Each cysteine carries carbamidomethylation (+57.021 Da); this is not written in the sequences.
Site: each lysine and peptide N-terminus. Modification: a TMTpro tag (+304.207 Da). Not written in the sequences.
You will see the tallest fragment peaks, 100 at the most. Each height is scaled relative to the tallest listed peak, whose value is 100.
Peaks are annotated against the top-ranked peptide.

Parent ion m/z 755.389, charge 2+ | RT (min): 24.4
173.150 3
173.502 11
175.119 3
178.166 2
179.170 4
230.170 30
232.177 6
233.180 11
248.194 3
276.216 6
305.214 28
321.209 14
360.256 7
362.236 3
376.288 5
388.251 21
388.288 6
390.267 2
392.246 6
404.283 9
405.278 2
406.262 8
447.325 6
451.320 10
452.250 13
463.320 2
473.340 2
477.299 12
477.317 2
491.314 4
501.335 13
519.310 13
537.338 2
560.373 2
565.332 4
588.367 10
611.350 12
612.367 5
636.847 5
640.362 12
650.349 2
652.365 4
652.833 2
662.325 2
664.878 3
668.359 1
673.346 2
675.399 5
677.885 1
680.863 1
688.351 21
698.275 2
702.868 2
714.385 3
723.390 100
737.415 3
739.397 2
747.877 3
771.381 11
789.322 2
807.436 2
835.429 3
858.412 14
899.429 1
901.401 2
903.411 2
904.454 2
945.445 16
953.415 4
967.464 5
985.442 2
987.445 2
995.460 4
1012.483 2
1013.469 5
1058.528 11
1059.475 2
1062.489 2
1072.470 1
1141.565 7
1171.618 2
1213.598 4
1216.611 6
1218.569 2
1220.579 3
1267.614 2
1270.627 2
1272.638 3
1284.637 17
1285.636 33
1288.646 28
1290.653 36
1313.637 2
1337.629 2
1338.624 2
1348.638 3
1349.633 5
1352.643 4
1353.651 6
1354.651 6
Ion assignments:
305.214	tag ion
451.320	y1
452.250	b1
501.335	b2-CH4SO
537.338	a2
565.332	b2
588.367	b3-CH4SO
611.350	y2
652.365	b3
675.399	b4-CH4SO
723.390	parent-CH4SO 2+
739.397	b4
771.381	y3
835.429	b5-CH4SO
858.412	y4
899.429	b5
945.445	y5
995.460	b6-CH4SO
1058.528	y6
ID: M(ox)LSSCCK
Confidence: 0.90
Competing matches: n/a
Modified residues: oxidation on M1 | Chemical formula: C49[13C]14H110N12[15N]4O19S3 | Share of listed intensity explained: 36% | Backbone bonds with an ion: 6 of 6 | Protein: Syntaxin-binding protein 1 (Stxbp1, P61765) | Protein's organism: Rattus norvegicus | Observed mass: 1508.763 Da

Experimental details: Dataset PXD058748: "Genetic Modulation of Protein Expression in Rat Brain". Biological source: Rattus norvegicus. Sample conditions: material: whole brain. Cleaved with trypsin. Instrument = Orbitrap Fusion; fragmentation = HCD.